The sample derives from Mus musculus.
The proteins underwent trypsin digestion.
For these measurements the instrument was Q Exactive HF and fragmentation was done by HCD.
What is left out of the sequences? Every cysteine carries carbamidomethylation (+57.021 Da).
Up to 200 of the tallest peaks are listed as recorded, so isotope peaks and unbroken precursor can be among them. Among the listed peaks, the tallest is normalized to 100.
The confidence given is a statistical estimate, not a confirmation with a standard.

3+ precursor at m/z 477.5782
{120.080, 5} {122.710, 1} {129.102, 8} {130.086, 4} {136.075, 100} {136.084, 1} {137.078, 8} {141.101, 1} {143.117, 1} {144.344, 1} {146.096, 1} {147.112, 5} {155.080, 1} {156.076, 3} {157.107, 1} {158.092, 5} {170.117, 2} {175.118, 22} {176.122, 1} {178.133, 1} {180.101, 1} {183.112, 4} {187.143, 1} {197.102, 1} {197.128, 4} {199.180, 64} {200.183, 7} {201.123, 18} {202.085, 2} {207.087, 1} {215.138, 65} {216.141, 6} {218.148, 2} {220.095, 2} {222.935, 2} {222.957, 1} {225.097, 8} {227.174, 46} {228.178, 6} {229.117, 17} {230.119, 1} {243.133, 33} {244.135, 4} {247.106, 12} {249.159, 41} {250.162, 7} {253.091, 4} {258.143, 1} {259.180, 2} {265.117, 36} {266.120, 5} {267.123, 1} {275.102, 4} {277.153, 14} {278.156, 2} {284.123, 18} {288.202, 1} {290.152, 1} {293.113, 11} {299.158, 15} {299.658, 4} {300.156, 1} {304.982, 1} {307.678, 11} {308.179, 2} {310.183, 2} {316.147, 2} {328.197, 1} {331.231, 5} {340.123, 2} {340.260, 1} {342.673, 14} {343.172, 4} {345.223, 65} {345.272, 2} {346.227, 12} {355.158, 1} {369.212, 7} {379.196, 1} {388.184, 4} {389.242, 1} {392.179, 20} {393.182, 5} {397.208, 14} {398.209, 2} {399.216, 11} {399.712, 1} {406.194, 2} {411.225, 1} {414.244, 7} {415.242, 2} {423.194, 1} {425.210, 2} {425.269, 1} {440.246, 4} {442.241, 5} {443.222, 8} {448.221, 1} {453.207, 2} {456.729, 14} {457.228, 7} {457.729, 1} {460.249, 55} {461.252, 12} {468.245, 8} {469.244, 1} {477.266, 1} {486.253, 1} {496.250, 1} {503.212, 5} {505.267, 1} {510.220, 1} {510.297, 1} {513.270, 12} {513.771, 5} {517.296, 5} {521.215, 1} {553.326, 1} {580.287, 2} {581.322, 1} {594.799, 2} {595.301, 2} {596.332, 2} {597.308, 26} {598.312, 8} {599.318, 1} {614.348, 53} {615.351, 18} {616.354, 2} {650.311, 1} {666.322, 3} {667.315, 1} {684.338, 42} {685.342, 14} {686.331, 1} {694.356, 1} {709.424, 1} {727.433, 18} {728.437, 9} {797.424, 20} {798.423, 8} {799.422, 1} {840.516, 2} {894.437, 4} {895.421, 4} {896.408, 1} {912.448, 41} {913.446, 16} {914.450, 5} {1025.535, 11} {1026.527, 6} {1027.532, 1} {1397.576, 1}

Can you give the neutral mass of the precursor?
The expression (m/z − 1.00728) × 3 evaluates to 1429.713 Da.

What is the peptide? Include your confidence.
{"IEYLDLSHN(deam)GLR": "99%"}

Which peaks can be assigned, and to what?
136.075: Imm-Y; 345.223: y3; 215.138: a2; 460.249: y4; 684.338: y6; 249.159: internal-YL-CO; 912.448: y8; 265.117: internal-EY-CO; 243.133: b2; 597.308: y5; 175.118: y1; 797.424: y7; 392.179: internal-YLD; 201.123: internal-LS; 229.117: internal-LD; 913.446: y8 M+1; 299.158: y5++; 456.729: y8++; 685.342: y6 M+1; 277.153: internal-YL; 342.673: y6++; 461.252: y4 M+1; 346.227: y3 M+1; 513.270: y9++; 1025.535: y9; 399.216: y7++; 293.113: internal-EY; 798.423: y7 M+1; 598.312: y5 M+1; 443.222: y4-NH3; 225.097: internal-SH; 137.078: Imm-Y M+1; 457.228: y8++ M+1; 250.162: internal-YL-CO M+1; 216.141: a2 M+1; 442.241: y4-H2O; 513.771: y9++ M+1; 266.120: internal-EY-CO M+1; 914.450: y8 M+2; 393.182: internal-YLD M+1; 158.092: y1-NH3; 244.135: b2 M+1; 895.421: y8-NH3; 183.112: internal-LS-H2O; 275.102: internal-EY-H2O; 299.658: y5++ M+1; 253.091: internal-HN(deam); 388.184: b3-H2O; 343.172: y6++ M+1; 894.437: y8-H2O; 666.322: y6-H2O; 595.301: y10++ M+1; 453.207: internal-DLSH; 316.147: internal-DLS; 406.194: b3; 340.123: internal-SHN(deam); 594.799: y10++; 580.287: y5-NH3; 278.156: internal-YL M+1; 288.202: y2; 300.156: y5++ M+2; 667.315: y6-NH3; 650.311: y11-H2O++; 799.422: y7 M+2; 197.102: internal-SH-CO; 457.729: y8++ M+2; 207.087: internal-SH-H2O; 230.119: internal-LD M+1; 328.197: y3-NH3; 599.318: y5 M+2; 157.107: y1-H2O; 505.267: internal-YLDL; 176.122: y1 M+1; 267.123: internal-EY-CO M+2; 423.194: internal-HN(deam)GL